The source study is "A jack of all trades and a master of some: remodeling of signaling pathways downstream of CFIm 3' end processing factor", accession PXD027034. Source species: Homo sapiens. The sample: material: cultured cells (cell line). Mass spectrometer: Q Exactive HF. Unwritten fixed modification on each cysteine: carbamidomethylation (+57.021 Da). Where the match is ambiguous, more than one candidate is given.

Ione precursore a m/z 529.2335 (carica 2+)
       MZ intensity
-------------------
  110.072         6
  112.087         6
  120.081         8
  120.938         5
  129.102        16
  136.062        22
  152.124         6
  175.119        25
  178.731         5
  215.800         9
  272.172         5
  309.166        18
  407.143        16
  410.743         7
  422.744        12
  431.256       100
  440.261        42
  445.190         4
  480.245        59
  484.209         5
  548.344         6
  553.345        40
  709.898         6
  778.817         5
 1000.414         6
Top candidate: not identified
Observed mass: 1056.452 Da